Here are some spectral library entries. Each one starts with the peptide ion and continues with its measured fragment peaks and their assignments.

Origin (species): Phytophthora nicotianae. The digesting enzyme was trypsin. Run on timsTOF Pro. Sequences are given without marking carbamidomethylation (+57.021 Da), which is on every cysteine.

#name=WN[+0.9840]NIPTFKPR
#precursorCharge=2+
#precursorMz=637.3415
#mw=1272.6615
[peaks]
343.166 : 27
354.108 : 12
399.132 : 43 b3-17
400.267 : 14 y3
416.158 : 78 b3
429.768 : 12 y7(2+)
484.222 : 50
500.282 : 16
501.251 : 111 a4
511.229 : 23 b4-18
512.220 : 13 b4-17
521.799 : 27
523.282 : 16
529.243 : 61 b4
544.800 : 20
547.345 : 31 y4
555.277 : 18
563.297 : 12
564.241 : 14
568.781 : 11
571.287 : 27
628.339 : 23 prec-18(2+)
648.388 : 85 y5
682.294 : 13
701.382 : 36
702.430 : 11
742.360 : 16
745.438 : 930 y6
746.557 : 17
757.441 : 10
773.437 : 18
775.394 : 23
795.443 : 11
841.448 : 16
858.544 : 72
888.460 : 11
896.520 : 14
972.560 : 84 y8
1003.477 : 29
1011.512 : 22
1026.522 : 15
1027.532 : 19
1059.518 : 19
1060.520 : 122
1061.684 : 10
1069.612 : 11
1071.584 : 24
1087.590 : 150 y9
1125.566 : 16
1256.653 : 164
1273.676 : 1000 prec
1455.816 : 51
1554.786 : 21
Confidence: high, 95%

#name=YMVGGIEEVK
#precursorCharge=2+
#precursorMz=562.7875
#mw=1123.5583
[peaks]
220.117 : 27
267.119 : 140 a2
295.111 : 64 b2
357.211 : 16 y3-18
375.221 : 18 y3
394.188 : 16
437.222 : 37
486.229 : 23
504.268 : 23 y4
537.237 : 12
538.792 : 14
540.273 : 11
553.789 : 14
554.271 : 23 prec-17(2+)
557.296 : 19
585.290 : 61
587.288 : 14
593.338 : 12
656.373 : 16
674.375 : 107 y6
684.355 : 32
713.385 : 17 y7-18
721.358 : 11
731.395 : 718 y7
812.449 : 13 y8-18
830.464 : 1000 y8
840.477 : 16
857.420 : 11
879.391 : 18 b8
940.451 : 12
961.505 : 220 y9
1124.569 : 25 prec
Confidence: very high, 99%